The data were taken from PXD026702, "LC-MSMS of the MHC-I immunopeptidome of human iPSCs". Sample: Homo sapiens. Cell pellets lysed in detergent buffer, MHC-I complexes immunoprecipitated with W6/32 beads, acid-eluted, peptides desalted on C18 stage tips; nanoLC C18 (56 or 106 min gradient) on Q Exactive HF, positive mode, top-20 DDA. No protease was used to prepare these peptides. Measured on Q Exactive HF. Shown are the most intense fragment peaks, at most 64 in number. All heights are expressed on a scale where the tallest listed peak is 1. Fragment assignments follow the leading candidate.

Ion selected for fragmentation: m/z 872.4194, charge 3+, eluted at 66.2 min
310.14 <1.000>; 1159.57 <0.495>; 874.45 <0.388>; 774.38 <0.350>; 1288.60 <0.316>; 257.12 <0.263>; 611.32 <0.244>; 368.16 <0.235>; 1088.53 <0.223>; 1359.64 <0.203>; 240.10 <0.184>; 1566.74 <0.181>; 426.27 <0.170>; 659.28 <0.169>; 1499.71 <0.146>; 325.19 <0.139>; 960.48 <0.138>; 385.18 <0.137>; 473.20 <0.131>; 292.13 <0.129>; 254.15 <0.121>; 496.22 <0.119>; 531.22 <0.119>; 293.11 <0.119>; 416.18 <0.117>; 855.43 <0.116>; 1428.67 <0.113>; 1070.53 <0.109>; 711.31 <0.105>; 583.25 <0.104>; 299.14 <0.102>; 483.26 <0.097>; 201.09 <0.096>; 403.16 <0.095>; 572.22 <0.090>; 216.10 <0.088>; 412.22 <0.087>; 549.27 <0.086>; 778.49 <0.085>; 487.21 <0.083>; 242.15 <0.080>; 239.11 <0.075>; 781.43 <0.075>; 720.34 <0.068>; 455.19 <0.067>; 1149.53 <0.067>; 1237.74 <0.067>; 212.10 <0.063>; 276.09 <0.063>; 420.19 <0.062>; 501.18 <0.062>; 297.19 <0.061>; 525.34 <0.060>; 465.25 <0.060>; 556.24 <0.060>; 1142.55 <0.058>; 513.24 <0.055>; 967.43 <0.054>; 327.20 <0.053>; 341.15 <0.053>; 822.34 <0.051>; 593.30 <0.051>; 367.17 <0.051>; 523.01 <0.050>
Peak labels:
m/z 201.09: int(AE)
m/z 216.10: int(SQ)
m/z 242.15: int(LQ)
m/z 254.15: b3
m/z 257.12: int(QQ)
m/z 292.13: y2-H2O
m/z 293.11: y2-NH3
m/z 297.19: a4
m/z 310.14: y2
m/z 325.19: b4
m/z 385.18: int(QQQ)
m/z 412.22: b5
m/z 416.18: int(SQAE)
m/z 420.19: int(QQY)
m/z 455.19: y3-H2O
m/z 465.25: b6-H2O
m/z 473.20: y3
m/z 483.26: b6
m/z 513.24: int(QQQQ)
m/z 583.25: y4-H2O
m/z 593.30: b7-H2O
m/z 611.32: b7
m/z 774.38: b8
m/z 855.43: b9-H2O
m/z 960.48: b10
m/z 1070.53: b11-H2O
m/z 1088.53: b11
m/z 1142.55: b12-NH3
m/z 1159.57: b12
m/z 1288.60: b13
m/z 1359.64: b14
m/z 1428.67: b15-H2O
m/z 1499.71: b16-H2O
Best hit: GPVASAQYVSQAEASALQQQQYYQ [99%]
Modified residues: none; Precursor error: +2.4 ppm; Bond coverage: 13 of 23; Source protein: Leukocyte receptor cluster member 8 (LENG8, Q96PV6); Measured neutral mass: 2614.236 Da